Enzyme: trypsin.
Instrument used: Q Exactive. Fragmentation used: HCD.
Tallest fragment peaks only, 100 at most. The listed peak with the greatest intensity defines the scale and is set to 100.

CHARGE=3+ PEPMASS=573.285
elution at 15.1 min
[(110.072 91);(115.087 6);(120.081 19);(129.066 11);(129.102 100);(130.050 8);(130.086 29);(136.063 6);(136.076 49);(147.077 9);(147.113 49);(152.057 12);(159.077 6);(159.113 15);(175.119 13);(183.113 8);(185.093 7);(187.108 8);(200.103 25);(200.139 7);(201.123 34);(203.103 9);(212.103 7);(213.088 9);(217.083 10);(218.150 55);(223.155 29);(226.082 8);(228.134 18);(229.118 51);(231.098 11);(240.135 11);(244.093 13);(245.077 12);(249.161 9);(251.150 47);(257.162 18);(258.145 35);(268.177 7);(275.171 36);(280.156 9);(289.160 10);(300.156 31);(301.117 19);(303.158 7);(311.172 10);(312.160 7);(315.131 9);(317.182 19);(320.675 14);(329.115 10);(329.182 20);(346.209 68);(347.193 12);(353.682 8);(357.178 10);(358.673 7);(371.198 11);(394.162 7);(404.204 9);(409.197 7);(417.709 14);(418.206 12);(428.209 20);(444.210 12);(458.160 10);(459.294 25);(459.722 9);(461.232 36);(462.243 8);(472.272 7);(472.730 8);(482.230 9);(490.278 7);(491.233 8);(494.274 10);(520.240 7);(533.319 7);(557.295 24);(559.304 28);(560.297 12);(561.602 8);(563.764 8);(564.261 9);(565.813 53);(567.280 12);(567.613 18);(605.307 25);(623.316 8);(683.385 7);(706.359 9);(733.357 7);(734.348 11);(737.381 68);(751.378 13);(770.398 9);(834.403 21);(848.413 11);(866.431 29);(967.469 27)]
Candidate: HLKDEQTEYLNEAK
Match probability: 99%
Intensity explained: 57%
Bonds covered: 10 of 13
Measured neutral mass: 1716.833 Da
Peptide ends: one end was not made by the enzyme
Order not fixed by the main ion series: H1-L2, K3-D4, Y9-L10
Annotation: [(110.072, "H immonium"), (129.102, "y1-H2O+"), (130.086, "y1-NH3+"), (136.076, "Y immonium"), (147.113, "y1+"), (200.139, "y2-H2O+"), (201.123, "y2-NH3+"), (203.103, "TE-CO internal"), (213.088, "TE-H2O internal"), (217.083, "DE-CO internal"), (218.150, "y2+"), (223.155, "a2+"), (226.082, "NE-H2O internal"), (228.134, "LN internal"), (231.098, "TE internal"), (244.093, "NE internal"), (245.077, "DE internal"), (251.150, "b2+"), (303.158, "b5-H2O++"), (312.160, "b5++"), (315.131, "NEA internal"), (329.182, "y3-H2O+"), (347.193, "y3+"), (357.178, "LNE internal"), (394.162, "TEY internal"), (417.709, "b7-H2O++"), (418.206, "b7-NH3++"), (444.210, "y4-NH3+"), (461.232, "y4+"), (482.230, "b8-H2O++"), (491.233, "b8++"), (494.274, "b4+"), (520.240, "EYLN internal"), (557.295, "y5-NH3+"), (563.764, "b9-H2O++"), (564.261, "b9-NH3++"), (567.280, "precursor-H2O+++"), (567.613, "precursor-NH3+++"), (605.307, "b5-H2O+"), (623.316, "b5+"), (733.357, "b6-H2O+"), (734.348, "y12++"), (737.381, "y6+"), (751.378, "b6+"), (834.403, "b7-H2O+"), (848.413, "y7-H2O+"), (866.431, "y7+"), (967.469, "y8+")]